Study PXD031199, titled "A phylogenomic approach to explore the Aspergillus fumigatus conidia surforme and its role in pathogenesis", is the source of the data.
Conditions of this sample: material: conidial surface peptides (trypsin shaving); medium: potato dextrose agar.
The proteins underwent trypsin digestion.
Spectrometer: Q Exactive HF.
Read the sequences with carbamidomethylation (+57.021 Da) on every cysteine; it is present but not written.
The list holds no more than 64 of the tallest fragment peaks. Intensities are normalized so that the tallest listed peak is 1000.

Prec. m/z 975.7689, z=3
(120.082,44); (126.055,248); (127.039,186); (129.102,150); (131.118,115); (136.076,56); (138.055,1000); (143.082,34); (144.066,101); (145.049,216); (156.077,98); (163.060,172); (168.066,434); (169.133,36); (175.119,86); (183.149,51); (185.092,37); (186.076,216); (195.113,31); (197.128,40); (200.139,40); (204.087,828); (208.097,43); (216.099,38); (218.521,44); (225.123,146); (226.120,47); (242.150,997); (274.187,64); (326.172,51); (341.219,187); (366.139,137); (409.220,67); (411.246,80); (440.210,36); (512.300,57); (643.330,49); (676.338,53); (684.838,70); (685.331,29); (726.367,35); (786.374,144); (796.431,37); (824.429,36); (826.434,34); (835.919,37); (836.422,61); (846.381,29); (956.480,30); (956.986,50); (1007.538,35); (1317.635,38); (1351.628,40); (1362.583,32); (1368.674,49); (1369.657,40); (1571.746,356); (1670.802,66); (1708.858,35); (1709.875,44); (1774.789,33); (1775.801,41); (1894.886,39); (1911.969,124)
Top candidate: unknown
Neutral mass: 2924.285 Da